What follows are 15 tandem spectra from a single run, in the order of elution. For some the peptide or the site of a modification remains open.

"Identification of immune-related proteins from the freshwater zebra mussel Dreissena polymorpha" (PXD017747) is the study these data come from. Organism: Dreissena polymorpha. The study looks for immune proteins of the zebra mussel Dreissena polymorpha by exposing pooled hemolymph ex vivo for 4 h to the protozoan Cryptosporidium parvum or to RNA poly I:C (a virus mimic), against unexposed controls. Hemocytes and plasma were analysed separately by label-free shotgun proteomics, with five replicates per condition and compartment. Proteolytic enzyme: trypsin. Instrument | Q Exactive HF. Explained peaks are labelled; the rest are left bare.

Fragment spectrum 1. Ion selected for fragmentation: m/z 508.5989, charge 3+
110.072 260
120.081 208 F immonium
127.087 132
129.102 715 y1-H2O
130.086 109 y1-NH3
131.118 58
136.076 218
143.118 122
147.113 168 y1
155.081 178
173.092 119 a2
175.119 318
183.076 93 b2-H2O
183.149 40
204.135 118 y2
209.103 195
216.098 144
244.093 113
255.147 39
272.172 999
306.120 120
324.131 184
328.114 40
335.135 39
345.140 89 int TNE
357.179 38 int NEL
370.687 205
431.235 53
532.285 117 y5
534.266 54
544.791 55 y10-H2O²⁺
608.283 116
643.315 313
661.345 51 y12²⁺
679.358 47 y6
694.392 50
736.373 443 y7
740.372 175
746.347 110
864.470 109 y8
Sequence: EATNELKGFGRDGK picked at isotope +2, probability 99%
Elemental formula: C64H104N20O23
Calculated mass: 1520.7583 Da
Matched intensity: 37%
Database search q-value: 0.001
Source protein: Protein disulfide-isomerase (DPMN_114495, A0A9D4QRL5)

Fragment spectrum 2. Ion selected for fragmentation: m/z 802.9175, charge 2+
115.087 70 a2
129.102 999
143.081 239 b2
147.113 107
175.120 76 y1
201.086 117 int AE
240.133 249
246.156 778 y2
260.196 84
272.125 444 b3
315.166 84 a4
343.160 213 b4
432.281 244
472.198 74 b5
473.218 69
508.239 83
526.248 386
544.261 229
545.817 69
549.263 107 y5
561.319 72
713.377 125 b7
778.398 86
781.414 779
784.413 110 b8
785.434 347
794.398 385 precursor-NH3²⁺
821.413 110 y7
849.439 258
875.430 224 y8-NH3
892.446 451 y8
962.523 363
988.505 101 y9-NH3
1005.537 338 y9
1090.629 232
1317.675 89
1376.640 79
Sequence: AAEAEKLATK(+43.01)TSDAR, probability 85%
Elemental formula: C65H113N21O26
Calculated mass: 1603.8166 Da
Matched intensity: 46%
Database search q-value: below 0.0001
Source protein: Drebrin-like protein (DPMN_098382, A0A9D4R6M6)

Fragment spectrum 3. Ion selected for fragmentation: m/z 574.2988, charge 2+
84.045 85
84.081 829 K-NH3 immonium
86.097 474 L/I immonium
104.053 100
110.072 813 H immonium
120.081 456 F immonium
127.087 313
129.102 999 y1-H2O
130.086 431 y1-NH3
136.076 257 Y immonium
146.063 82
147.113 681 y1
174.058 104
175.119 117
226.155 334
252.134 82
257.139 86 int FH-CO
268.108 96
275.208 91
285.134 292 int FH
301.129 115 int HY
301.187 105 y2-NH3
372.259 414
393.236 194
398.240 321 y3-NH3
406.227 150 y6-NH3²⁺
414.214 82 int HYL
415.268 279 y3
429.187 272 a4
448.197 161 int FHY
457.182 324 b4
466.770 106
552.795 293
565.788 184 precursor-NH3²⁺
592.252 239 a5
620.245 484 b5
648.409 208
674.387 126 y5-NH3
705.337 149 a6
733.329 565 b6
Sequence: GDFHYLPK(+43.01)K, probability 75%; else (+43.01)-GDFHYLPKK, probability 5%
Same sequence; the site is what is uncertain.
Source protein: phosphoenolpyruvate carboxykinase (GTP) (DPMN_174514, A0A9D4E6I1)

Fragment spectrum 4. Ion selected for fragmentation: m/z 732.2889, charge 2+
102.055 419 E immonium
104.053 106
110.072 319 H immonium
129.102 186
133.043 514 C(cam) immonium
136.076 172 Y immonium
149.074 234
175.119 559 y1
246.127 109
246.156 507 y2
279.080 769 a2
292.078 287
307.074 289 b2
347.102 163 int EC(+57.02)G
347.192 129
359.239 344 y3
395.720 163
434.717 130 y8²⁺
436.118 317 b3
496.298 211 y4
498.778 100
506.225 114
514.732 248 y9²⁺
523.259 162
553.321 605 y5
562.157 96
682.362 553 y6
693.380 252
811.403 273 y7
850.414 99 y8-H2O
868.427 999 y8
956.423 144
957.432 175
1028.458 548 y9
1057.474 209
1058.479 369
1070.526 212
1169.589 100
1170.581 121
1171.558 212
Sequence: C(+39.99)YEC(+57.02)GEEGHLAR, probability 75%

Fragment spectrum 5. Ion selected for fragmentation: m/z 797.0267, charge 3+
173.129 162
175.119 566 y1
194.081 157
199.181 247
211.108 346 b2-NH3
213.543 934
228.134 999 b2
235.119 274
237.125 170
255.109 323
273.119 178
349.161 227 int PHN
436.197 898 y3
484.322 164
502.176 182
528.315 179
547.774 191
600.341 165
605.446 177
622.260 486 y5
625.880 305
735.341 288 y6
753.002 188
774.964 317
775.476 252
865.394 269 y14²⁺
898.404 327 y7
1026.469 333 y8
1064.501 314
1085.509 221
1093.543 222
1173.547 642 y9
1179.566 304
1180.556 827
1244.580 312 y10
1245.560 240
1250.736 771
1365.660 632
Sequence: VQMDGQPHNHAFQYIADC(+57.02)TR picked at isotope +1, probability 99%
Elemental formula: C101H150N32O32S2
Calculated mass: 2387.0535 Da
Matched intensity: 41%
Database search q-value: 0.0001
Source protein: Uricase (DPMN_152901, A0A9D4J5L0)

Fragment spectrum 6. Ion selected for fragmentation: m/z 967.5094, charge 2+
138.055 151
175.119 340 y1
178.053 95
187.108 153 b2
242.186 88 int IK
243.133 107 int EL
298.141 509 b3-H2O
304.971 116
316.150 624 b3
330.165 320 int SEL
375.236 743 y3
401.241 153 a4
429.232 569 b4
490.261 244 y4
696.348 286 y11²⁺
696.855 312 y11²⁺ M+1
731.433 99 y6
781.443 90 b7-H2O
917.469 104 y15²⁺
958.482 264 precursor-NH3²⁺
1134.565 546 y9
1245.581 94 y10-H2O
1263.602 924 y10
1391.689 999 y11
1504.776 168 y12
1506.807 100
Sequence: VSELIKEC(+57.02)NEKLDSLR picked at isotope +1, probability 99%
Elemental formula: C81H141N23O29S
Calculated mass: 1931.9986 Da
Matched intensity: 94%
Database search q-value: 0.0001
Source protein: UspA domain-containing protein (DPMN_122414, A0A9D4GNI9)

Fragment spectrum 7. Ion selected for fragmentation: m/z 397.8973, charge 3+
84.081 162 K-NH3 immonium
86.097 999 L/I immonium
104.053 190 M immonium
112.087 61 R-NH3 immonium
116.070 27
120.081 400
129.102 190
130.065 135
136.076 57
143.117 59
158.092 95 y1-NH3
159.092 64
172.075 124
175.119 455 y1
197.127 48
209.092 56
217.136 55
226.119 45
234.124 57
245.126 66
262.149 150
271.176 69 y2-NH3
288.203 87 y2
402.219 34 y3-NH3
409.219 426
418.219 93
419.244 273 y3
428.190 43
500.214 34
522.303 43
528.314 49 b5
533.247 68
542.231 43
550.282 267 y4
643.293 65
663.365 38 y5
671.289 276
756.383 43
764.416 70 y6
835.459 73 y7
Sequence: LNKATIMMLR picked at isotope +1, probability 99%
Elemental formula: C51H95N15O13S2
Calculated mass: 1189.6675 Da
Matched intensity: 52%
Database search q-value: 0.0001
Source protein: Large ribosomal subunit protein uL30 (DPMN_069956, A0A9D3Z553)

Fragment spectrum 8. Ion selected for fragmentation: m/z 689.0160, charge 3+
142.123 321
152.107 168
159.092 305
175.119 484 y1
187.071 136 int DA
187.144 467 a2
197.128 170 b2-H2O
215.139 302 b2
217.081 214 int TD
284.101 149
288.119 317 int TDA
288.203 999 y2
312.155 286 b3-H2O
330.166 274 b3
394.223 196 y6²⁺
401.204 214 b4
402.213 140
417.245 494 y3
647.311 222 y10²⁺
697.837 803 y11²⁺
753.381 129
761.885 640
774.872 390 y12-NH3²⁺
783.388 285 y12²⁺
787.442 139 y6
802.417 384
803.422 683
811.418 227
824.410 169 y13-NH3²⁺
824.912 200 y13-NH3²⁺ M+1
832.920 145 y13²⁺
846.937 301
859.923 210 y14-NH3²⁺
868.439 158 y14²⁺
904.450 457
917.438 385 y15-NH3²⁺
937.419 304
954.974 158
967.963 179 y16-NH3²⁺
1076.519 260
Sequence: LTDAVK(+43.01)TNYNDRVDEIR, probability 80%

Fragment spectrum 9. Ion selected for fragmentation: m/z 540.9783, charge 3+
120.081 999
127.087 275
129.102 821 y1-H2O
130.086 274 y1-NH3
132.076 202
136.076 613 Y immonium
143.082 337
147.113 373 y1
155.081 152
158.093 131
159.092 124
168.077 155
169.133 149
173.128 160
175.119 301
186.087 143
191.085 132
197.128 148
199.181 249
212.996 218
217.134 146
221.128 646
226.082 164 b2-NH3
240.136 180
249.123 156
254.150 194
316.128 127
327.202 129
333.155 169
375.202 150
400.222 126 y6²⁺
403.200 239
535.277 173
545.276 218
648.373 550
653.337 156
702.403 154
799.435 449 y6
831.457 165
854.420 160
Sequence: NQGPVIIVPTKYYK picked at isotope +1, probability 60%

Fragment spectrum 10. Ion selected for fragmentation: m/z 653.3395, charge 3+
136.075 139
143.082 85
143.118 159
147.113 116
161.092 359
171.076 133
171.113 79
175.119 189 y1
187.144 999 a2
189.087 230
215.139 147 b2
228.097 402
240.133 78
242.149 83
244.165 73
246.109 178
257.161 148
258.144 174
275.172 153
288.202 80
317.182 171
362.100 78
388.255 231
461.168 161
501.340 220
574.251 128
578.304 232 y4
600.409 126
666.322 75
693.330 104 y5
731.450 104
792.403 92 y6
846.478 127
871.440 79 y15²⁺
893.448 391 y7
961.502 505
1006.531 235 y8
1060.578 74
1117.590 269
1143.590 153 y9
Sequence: TLNGLENAHITVDFQQR picked at isotope +2, probability 99%
Elemental formula: C84H134N26O28
Calculated mass: 1954.9861 Da
Matched intensity: 35%
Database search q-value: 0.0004
Source protein: Band 7 domain-containing protein (DPMN_063722, A0A9D4CBW5)

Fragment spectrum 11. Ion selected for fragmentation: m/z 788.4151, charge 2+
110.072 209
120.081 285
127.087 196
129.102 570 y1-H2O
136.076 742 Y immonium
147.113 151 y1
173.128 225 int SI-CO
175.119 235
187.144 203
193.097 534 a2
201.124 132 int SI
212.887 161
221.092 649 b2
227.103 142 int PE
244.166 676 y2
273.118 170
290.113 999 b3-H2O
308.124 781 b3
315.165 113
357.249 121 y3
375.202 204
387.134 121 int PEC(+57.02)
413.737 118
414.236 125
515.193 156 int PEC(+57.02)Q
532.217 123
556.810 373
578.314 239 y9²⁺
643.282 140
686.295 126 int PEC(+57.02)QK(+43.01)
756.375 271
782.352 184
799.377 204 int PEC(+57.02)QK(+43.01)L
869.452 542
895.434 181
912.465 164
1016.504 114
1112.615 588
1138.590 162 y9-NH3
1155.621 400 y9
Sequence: GYSIPEC(+57.02)QK(+43.01)LLPK, probability 90%
Elemental formula: C70H114N18O21S
Calculated mass: 1574.8127 Da
Matched intensity: 60%
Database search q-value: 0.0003

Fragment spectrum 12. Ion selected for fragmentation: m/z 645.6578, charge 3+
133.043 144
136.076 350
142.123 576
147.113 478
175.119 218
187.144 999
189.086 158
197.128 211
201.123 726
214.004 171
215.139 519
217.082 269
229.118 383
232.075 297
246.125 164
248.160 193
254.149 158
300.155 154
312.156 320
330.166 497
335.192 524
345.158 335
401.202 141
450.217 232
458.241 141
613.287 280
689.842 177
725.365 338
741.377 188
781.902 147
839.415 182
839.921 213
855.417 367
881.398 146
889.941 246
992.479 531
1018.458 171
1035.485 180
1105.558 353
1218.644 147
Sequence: not identified

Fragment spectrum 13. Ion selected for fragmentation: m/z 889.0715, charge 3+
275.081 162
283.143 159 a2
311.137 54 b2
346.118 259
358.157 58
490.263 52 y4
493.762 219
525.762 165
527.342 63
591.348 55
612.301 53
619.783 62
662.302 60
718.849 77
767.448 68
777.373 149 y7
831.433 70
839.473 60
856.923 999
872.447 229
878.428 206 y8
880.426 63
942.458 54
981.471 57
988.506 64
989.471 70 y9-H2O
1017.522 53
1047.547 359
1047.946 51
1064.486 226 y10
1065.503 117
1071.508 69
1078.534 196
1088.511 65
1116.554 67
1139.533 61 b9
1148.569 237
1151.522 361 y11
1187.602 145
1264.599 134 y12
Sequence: YFGHYDKIDEMLSGETATDRSDL picked at isotope +2, probability 90%
Elemental formula: C115H171N29O42S
Calculated mass: 2662.1857 Da
Matched intensity: 26%
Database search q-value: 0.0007
Source protein: Prenylcysteine lyase domain-containing protein (DPMN_011423, A0A9D4N3L3)

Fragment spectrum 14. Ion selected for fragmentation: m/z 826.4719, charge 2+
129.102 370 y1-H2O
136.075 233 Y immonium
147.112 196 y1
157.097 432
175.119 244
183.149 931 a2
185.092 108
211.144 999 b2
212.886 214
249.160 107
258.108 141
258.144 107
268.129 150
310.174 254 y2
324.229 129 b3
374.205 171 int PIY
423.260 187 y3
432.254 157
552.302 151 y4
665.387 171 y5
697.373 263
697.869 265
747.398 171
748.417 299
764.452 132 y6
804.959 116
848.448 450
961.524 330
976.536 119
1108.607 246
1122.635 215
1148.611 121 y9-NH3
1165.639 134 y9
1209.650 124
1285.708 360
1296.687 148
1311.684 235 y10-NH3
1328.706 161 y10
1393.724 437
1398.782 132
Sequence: LPIYTEK(+43.01)VIELYK, probability 85%
Elemental formula: C79H126N16O22
Calculated mass: 1650.9233 Da
Matched intensity: 46%
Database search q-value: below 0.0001
Source protein: Myosin motor domain-containing protein (DPMN_026642, A0A9D4RDQ0)

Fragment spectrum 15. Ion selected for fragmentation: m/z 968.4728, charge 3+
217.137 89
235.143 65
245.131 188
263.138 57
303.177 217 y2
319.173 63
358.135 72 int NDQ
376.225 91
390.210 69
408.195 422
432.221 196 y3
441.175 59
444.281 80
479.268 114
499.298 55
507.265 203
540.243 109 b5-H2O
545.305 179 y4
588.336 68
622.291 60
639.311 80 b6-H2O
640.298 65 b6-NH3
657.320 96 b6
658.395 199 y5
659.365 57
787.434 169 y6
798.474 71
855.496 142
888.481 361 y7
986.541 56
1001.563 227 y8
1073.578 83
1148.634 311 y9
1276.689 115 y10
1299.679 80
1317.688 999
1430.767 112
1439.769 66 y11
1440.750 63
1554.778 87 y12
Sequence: VNDQTVVGAGGDYADYQFLTEIIEQR picked at isotope +2, probability 90%
Elemental formula: C127H193N33O45
Calculated mass: 2900.3828 Da
Matched intensity: 43%
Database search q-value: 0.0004